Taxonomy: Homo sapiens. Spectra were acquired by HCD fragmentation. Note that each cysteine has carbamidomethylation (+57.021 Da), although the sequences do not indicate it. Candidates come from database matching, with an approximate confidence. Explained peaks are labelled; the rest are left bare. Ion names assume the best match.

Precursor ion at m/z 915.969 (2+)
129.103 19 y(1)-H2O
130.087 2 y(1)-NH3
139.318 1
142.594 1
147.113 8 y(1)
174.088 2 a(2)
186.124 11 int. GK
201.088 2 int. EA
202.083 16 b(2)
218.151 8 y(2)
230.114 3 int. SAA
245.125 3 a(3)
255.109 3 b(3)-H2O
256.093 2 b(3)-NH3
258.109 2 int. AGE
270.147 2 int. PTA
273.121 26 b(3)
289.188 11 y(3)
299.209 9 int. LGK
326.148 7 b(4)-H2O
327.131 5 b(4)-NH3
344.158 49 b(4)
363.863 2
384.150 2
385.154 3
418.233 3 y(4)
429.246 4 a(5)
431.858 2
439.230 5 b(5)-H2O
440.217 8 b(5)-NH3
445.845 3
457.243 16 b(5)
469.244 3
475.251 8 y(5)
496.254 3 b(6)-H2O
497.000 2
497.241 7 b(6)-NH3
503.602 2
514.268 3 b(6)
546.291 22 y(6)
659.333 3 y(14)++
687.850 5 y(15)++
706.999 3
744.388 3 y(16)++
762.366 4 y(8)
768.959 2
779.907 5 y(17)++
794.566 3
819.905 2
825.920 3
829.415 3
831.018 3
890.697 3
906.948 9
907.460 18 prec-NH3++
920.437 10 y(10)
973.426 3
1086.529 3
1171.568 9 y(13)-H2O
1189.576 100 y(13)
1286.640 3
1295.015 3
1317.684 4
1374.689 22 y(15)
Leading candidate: NSAALGKPTAGTTDAGEAAK
Match confidence: confident, 99%
Elemental formula: C75H127N23O30
Theoretical neutral mass: 1829.9119 Da
Cleavages seen: 14 of 19
Source protein: MAP7 domain-containing protein 2 (MAP7D2, Q96T17)
Neutral mass: 1829.923 Da
Stretches of unproven order: N1-S2, P8-A10, G11-T12, T13-D14